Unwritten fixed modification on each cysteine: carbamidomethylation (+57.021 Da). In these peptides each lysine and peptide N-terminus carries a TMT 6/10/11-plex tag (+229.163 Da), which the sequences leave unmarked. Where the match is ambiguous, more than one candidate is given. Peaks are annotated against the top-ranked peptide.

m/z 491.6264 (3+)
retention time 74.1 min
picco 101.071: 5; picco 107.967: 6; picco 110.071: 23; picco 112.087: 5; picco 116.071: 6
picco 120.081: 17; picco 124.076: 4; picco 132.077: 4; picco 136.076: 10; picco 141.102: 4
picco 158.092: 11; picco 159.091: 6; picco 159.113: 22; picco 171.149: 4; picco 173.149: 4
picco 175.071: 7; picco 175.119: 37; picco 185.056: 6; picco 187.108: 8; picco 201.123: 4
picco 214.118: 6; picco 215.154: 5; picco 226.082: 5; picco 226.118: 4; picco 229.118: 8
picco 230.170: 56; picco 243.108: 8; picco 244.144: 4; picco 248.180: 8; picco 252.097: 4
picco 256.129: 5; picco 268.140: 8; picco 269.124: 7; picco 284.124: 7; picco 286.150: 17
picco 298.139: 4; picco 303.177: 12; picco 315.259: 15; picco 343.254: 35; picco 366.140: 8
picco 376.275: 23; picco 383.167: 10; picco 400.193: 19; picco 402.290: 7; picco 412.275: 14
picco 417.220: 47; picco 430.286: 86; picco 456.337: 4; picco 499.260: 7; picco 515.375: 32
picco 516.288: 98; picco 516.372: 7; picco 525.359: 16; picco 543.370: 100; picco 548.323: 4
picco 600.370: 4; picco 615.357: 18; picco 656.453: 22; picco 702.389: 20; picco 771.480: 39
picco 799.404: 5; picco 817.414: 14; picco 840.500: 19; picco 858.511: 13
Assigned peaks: 175.119 -> y(1), 303.177 -> y(2), 417.220 -> y(3), 516.288 -> y(4), 615.357 -> y(5), 702.389 -> y(6), 817.414 -> y(7), 343.254 -> b(1), 430.286 -> b(2), 543.370 -> b(3), 656.453 -> b(4), 771.480 -> b(5), 858.511 -> b(6), 158.092 -> y(1)-17, 286.150 -> y(2)-17, 400.193 -> y(3)-17, 499.260 -> y(4)-17, 799.404 -> y(7)-18, 412.275 -> b(2)-18, 525.359 -> b(3)-18, 840.500 -> b(6)-18, 315.259 -> a(1), 402.290 -> a(2), 515.375 -> a(3), 159.113 -> internal SV-28, 187.108 -> internal SV, 201.123 -> internal SL, 214.118 -> internal VN, 229.118 -> internal LD, 243.108 -> internal NQ, 101.071 -> imm(Q), 112.087 -> imm(R-17), 230.170 -> intact tag
Candidate peptides:
1. LSLLDSVVNQR, probability 99%
Modifications: only the fixed ones | Share of listed intensity explained: 79% | Cleavages seen: 10 of 10 | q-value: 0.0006 | Protein's organism: Homo sapiens | Measured neutral mass: 1471.857 Da

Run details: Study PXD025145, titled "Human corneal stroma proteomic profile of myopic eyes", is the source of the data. Source organism: Homo sapiens. Cross-sectional case-control study comparing the corneal stroma proteome of eyes with low versus high myopia, using lenticules removed during small incision lenticule extraction surgery. Nine eyes per group were pooled into three mixtures per group, labelled with TMT and analysed together in one multiplex split into fractions; key proteins were validated by PRM. Lenticule stroma pooled, SDT lysis, FASP trypsin digestion, TMT labelling (6 channels), high-pH reversed-phase fractionation; nano-LC C18, Q Exactive positive mode, data-dependent top-10 HCD. Enzymatic digestion was performed using trypsin. Fragmentation was carried out by HCD, with Q Exactive as the instrument.